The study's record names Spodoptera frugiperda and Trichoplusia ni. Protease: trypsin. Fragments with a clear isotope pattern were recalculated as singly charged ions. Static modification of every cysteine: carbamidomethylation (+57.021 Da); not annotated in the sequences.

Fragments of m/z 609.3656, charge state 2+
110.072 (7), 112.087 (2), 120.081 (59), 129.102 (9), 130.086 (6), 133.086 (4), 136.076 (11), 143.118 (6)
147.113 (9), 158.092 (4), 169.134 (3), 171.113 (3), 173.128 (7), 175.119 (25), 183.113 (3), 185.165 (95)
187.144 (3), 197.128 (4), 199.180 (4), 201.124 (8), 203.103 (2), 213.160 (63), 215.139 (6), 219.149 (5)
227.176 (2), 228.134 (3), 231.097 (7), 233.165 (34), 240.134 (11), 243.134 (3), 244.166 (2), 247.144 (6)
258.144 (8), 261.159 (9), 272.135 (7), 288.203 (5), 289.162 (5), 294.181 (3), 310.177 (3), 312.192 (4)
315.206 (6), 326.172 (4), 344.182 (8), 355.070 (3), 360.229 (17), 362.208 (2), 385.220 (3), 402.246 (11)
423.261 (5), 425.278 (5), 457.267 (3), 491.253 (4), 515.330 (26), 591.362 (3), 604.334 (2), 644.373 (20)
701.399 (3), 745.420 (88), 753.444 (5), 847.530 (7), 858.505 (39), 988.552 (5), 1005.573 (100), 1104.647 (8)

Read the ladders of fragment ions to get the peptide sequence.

Precursor m/z 609.3656, charge 2+, neutral mass 1216.717 Da.

Starting from water plus a proton (19.018), the y series reads from the C-terminus:
y1 175.119: +156.101 = R
y2 289.162: +114.043 = N
y3 402.246: +113.084 = L/I
y4 515.330: +113.084 = L/I
y5 644.373: +129.043 = E
y6 745.420: +101.047 = T
y7 858.505: +113.085 = L/I
y8 1005.573: +147.068 = F
y9 1104.647: +99.074 = V
From: last y ion; to: whole peptide (MH+); difference: 113.08 = L/I

With a proton (1.007) as the starting point, the b ladder from the N-terminus reads:
b2 213.160: +212.153 = a mass that would fit L/I + V
b3 360.229: +147.069 = F

The sequence assigned to this spectrum is IVFITEIINR, and its computed mass is 1216.718 Da. The steps do not tell L from I, so the letters chosen there are not shown by the ladders.

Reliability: 99%
Fragment matches:
immonium R-NH3: 112.087
immonium F: 120.081
y1-NH3: 158.092
y1: 175.119
a2: 185.165
internal IT-CO: 187.144
internal IT-H2O: 197.128
internal II-CO: 199.180
internal TE-CO: 203.103
b2: 213.160
internal IT: 215.139
internal VF-CO: 219.149
internal II: 227.176
internal IN: 228.134
internal TE: 231.097
internal FI-CO: 233.165
internal EI: 243.134
internal VF: 247.144
internal FI: 261.159
y2-NH3: 272.135
y2: 289.162
internal ITE-H2O: 326.172
internal ITE: 344.182
b3: 360.229
internal FIT: 362.208
y3-NH3: 385.220
y3: 402.246
internal ITEI: 457.267
internal FITE: 491.253
y4: 515.330
y5: 644.373
y6: 745.420
y7: 858.505
y8-NH3: 988.552
y8: 1005.573
y9: 1104.647